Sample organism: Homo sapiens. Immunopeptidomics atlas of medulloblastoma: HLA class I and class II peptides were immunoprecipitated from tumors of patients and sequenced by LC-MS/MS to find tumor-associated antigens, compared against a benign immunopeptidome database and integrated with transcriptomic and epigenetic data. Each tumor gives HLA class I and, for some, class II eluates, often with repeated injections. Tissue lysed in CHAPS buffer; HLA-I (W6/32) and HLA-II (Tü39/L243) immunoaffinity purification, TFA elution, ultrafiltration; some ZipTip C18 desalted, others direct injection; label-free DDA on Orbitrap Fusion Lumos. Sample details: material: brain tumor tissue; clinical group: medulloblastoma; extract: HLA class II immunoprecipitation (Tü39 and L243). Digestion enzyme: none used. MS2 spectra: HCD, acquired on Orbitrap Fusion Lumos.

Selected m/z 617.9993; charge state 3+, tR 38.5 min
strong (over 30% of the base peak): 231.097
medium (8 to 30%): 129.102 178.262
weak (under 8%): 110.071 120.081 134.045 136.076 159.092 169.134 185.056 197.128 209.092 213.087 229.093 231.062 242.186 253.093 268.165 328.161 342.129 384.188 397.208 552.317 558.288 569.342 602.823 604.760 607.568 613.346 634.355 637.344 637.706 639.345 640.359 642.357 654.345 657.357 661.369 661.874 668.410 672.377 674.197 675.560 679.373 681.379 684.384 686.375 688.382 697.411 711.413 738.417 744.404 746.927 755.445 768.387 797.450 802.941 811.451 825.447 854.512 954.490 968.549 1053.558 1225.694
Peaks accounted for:
134.045  y(1)+
231.097  y(2)+
242.186  b(2)+
569.342  b(5)+
668.410  b(6)+
755.445  b(7)+
854.512  b(8)+
968.549  b(9)+
1225.694  b(11)+
613.346  b(11)++
661.874  b(12)++
711.413  b(13)++
746.927  b(14)++
811.451  b(15)++
213.087  y(2)-H2O+
342.129  y(3)-H2O+
552.317  b(5)-NH3+
738.417  b(7)-NH3+
802.941  b(15)-NH3++
169.134  internal PV-CO
197.128  internal PV
229.093  internal NN
268.165  internal PVA
328.161  internal NNV
397.208  internal EPVA
Peptide candidates: {"LKNNVVSVNKEPVAEPD": "98%"}
Mods: none | Chemical formula: C80H134N22O28 | Mass error: +1.2 ppm | Bonds covered: 12 of 16 | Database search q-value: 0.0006 | Source protein: Transforming growth factor-beta-induced protein ig-h3 (TGFBI, Q15582) | Residues: 601-617 | Protein's organism: Homo sapiens | Stretches of unproven order: L1-K2, N3-V5, K10-E11